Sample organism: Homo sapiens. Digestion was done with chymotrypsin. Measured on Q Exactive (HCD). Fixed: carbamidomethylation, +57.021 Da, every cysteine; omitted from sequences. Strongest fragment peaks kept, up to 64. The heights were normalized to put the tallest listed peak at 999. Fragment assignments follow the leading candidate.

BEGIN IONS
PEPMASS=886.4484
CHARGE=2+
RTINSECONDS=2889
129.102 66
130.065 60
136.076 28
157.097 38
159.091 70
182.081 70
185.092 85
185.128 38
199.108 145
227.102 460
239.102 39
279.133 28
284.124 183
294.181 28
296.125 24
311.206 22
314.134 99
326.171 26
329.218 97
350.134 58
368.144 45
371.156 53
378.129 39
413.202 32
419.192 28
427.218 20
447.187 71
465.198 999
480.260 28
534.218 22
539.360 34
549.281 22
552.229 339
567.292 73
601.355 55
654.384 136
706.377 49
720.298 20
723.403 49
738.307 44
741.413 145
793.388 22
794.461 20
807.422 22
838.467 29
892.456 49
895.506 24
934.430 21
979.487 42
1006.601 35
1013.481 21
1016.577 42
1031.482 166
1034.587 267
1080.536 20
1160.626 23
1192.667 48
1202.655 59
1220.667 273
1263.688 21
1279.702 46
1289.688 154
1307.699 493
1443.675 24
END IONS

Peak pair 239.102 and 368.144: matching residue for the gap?
The spacing comes out at 129.042. That corresponds to glutamate (E), residue mass 129.043.

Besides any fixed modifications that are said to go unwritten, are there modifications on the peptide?
None to report.

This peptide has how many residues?
16 residues long.

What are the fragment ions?
* 182.081 = y1 +Y
* 239.102 = y2 +G
* 368.144 = y3 +E
* 465.198 = y4 +P
* 552.229 = y5 +S
* 738.307 = y6 +W
* 934.430 = y8 +PV
* 1031.482 = y9 +P
* 1443.675 = y13
* 329.218 = b3 +KVT
* 539.360 = b5 +PI
* 654.384 = b6 +D
* 741.413 = b7 +S
* 838.467 = b8 +P
* 1034.587 = b10 +PV
* 1220.667 = b11 +W
* 1307.699 = b12 +S
* 350.134 = y3-18
* 447.187 = y4-18
* 534.218 = y5-18
* 720.298 = y6-18
* 1013.481 = y9-18
* 311.206 = b3-18
* 723.403 = b7-18
* 1016.577 = b10-18
* 1202.655 = b11-18
* 1289.688 = b12-18
* 1192.667 = a11
* 1279.702 = a12
* 157.097 = internal SP-28
* 185.092 = internal SP
* 199.108 = internal TP
* 227.102 = internal PE
* 284.124 = internal PEG
* 294.181 = internal PPV
* 296.125 = internal SPE-18
* 314.134 = internal SPE
* 326.171 = internal PID
* 371.156 = internal SPEG
* 413.202 = internal PIDS
* 427.218 = internal TPID
* 480.260 = internal PPVW
* 567.292 = internal PPVWS
* 136.076 = imm Y
* 159.091 = imm W

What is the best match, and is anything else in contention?
- KVTPIDSPPVWSPEGY, 99%